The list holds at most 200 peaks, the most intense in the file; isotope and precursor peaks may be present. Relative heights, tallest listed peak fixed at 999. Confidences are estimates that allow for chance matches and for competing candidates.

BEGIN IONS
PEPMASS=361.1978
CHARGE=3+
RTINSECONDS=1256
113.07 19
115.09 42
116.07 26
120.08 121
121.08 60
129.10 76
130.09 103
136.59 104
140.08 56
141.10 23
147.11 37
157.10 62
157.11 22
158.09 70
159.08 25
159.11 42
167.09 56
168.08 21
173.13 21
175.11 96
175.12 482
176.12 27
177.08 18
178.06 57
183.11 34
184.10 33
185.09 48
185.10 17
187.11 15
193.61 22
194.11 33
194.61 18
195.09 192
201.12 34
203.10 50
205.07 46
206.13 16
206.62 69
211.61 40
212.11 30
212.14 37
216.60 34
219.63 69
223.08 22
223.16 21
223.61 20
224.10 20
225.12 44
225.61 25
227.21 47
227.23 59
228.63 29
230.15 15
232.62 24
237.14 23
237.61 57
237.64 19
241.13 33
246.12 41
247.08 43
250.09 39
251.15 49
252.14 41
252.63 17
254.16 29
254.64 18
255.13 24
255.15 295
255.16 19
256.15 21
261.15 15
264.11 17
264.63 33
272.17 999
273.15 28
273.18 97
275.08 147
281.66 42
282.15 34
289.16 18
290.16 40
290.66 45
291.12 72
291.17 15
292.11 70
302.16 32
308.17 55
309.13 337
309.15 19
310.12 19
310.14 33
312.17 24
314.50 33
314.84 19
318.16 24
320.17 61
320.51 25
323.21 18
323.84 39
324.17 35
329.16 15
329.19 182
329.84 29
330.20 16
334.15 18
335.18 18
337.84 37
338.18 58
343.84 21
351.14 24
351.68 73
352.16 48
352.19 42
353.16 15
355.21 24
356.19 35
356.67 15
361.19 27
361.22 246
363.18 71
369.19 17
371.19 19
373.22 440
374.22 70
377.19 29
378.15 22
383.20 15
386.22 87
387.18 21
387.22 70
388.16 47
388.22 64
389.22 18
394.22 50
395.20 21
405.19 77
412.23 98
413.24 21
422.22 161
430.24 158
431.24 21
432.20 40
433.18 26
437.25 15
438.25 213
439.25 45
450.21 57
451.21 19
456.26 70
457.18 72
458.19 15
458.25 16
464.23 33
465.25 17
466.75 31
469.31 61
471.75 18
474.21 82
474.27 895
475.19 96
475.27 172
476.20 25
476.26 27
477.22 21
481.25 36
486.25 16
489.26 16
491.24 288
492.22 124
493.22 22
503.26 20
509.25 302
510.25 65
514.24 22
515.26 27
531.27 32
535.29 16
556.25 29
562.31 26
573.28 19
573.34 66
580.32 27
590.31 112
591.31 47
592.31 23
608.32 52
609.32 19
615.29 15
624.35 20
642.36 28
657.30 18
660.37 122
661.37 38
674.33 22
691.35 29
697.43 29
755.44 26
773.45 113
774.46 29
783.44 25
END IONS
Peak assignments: y1 at 175.12; y2 at 272.17; y2++ at 136.59; y3 at 373.22; y3++ at 187.11; y4 at 474.27; y5 at 573.34; y6 at 660.37; y7 at 773.45; b3 at 309.13; b4 at 422.22; b4++ at 211.61; b5 at 509.25; b5++ at 255.13; b6 at 608.32; y1-H2O at 157.11; y1-NH3 at 158.09; y2-H2O at 254.16; y2-NH3 at 255.15; y3-H2O at 355.21; y3-NH3 at 356.19; y4-H2O at 456.26; y4-H2O++ at 228.63; y6-H2O at 642.36; y7-H2O at 755.44; b3-H2O at 291.12; b3-NH3 at 292.11; b4-NH3 at 405.19; b5-H2O at 491.24; b5-NH3 at 492.22; b5-H2O++ at 246.12; b6-H2O at 590.31; b7-H2O at 691.35; a4 at 394.22; a5 at 481.25; a6 at 580.32; int. GH-CO at 167.09; int. LS-CO at 173.13; int. TT-CO at 175.11; int. LS-H2O at 183.11; int. TT-H2O at 185.09; int. GH at 195.09; int. LS at 201.12; int. TT at 203.10; int. HL-CO at 223.16; int. HL at 251.15; int. GHL at 308.17; int. HLS-H2O at 320.17; int. HLS at 338.18; int. GHLS at 395.20; int. HLSV at 437.25; y1 isotope at 176.12; y2-NH3 isotope at 256.15; y2 isotope at 273.18; b3 isotope at 310.14; y3 isotope at 374.22; y4 isotope at 475.27; b5-NH3 isotope at 493.22; b5 isotope at 510.25; b6-H2O isotope at 591.31; b6-H2O 2nd isotope at 592.31; b6 isotope at 609.32; y6 isotope at 661.37; y7 isotope at 774.46
Peptide: NGHLSVTTPR
Conf.: very high
PTMs: none | Formula: C45H76N16O15 | Theoretical neutral mass: 1080.5676 Da | Mass error: +3.7 ppm | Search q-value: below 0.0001 | Observed mass: 1080.572 Da | Stretches of unproven order: N1-H3

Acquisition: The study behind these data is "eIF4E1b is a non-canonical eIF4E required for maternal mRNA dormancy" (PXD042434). Derived from Danio rerio. Peptides were produced with trypsin as the protease. Fragmentation method: HCD.